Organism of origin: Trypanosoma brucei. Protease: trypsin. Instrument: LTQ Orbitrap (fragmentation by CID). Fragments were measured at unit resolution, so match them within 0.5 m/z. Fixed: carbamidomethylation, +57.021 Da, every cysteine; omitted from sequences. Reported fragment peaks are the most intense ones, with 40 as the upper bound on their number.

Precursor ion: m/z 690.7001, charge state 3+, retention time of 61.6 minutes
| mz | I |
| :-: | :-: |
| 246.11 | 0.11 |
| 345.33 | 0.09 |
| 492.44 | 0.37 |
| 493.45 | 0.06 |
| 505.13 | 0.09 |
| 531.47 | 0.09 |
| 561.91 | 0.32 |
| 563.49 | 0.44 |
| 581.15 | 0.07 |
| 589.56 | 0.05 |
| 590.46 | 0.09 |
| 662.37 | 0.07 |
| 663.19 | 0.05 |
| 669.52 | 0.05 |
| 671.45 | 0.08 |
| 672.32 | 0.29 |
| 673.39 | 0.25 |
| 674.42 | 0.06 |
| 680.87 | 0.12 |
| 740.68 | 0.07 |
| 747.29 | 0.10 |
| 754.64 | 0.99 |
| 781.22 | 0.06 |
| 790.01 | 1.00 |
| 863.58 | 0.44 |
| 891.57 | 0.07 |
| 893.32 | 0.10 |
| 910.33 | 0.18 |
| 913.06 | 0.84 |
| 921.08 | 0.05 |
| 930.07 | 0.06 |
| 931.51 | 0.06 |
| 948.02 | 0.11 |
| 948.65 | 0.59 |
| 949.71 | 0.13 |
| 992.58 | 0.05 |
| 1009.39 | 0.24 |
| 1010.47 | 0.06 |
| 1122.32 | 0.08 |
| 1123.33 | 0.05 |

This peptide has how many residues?
18 amino acid residues.

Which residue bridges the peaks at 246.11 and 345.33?
gap=99.22; residue=valine (V); residue mass=99.07

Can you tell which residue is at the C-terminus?
Arginine, i.e. R.

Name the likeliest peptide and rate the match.
VLCNFLYVLGDNVAFVAR [secure]

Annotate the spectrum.
mz,ion
246.11,y2
345.33,y3
492.44,y4
563.49,y5
891.57,y8
531.47,y10²⁺
747.29,b6
910.33,b7
1009.39,b8
505.13,b8²⁺
1122.32,b9
561.91,b9²⁺
590.46,b10²⁺
754.64,b13²⁺
790.01,b14²⁺
863.58,b15²⁺
913.06,b16²⁺
948.65,b17²⁺
931.51,y9-NH3
893.32,b7-NH3
992.58,b8-NH3
493.45,y4 isotope
1010.47,b8 isotope
1123.33,b9 isotope

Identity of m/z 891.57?
The peak at m/z 891.57 is the ion y8, which here means the last 8 residues (DNVAFVAR), charge 1+.

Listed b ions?
b6, b7, b8, b9, b10, b13, b14, b15, b16 and b17.

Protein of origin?
Glycosomal membrane protein, putative (Tb11.01.3370, Q383C6), residues 94 to 111.